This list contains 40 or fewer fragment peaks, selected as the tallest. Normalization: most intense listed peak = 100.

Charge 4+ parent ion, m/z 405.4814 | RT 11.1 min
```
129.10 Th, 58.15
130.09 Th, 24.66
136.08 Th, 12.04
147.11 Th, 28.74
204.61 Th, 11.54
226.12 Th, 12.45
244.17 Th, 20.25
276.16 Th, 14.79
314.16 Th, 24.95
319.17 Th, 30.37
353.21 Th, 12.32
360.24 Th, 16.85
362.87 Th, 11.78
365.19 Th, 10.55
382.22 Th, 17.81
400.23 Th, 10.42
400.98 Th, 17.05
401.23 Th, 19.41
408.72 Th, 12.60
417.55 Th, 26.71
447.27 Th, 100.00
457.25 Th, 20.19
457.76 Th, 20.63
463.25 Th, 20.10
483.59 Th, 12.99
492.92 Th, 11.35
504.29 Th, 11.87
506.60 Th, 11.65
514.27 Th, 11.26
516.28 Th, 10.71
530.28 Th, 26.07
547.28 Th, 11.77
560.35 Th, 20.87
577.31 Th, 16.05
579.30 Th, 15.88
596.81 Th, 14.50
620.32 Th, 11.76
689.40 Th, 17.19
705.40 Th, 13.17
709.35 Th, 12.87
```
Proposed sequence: RKYEKPQELSGRK
Assignment confidence: 99%
Also possible: none close
PTMs: none; Molecular formula: C70H119N23O21; Bonds covered: 7 of 12; From protein: Lysine-specific demethylase 2B (KDM2B, Q8NHM5); Position in protein: 804-816; Measured neutral mass: 1617.896 Da; Order not fixed by the main ion series: R1-E4, P6-Q7, G11-R12
Peak labels:
- y1-H2O, 129.10
- y1-NH3, 130.09
- imm(Y), 136.08
- y1, 147.11
- PQ internal, 226.12
- b5++, 353.21
- y3, 360.24
- y7-H2O++, 400.23
- prec-H2O++++, 400.98
- prec-NH3++++, 401.23
- y4, 447.27
- b7-NH3++, 457.25
- y8++, 457.76
- b8++, 530.28
- y5, 560.35
- b4, 577.31
- y6, 689.40
- b5, 705.40

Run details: The sample comes from Homo sapiens. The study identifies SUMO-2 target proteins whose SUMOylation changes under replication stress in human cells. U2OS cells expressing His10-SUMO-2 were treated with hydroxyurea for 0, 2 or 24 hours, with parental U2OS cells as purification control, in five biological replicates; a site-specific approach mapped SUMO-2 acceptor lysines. Conditions of this sample: strain: U2OS; treatment: untreated; time: 0 h; extract: His10-SUMO-2 conjugate purification (denaturing). Protease for the digest: trypsin. The spectra were recorded with HCD fragmentation.